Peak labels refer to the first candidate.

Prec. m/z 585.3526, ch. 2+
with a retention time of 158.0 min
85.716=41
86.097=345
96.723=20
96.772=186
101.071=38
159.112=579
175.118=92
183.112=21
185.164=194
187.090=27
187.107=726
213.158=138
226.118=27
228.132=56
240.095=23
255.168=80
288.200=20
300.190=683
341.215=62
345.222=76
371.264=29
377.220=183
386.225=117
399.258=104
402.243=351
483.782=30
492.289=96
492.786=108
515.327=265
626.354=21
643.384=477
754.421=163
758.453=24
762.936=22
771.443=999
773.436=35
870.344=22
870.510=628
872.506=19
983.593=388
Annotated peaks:
175.118  y1 +R
288.200  y2 +L
345.222  y3 +G
402.243  y4 +G
515.327  y5 +L
643.384  y6 +Q
771.443  y7 +Q
386.225  y7 2+
870.510  y8 +V
983.593  y9 +L
187.107  b2 +SV
300.190  b3 +L
399.258  b4 +V
626.354  y6-NH3
754.421  y7-NH3
483.782  y9-NH3 2+
159.112  a2
371.264  a4
185.164  int(VL-CO)
213.158  int(VL)
228.132  int(VQ)
341.215  int(LVQ)
86.097  imm L/I
101.071  imm Q
Best hit: SVLVQQLGGLR (secure, 99%)
Theoretical neutral mass: 1168.6928 Da
Precursor neutral mass: 1168.691 Da
Order taken from the database: S1-V2

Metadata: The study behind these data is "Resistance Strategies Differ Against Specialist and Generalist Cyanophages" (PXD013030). The peptides come from proteins digested with trypsin. Instrument: Q Exactive; fragmentation: HCD.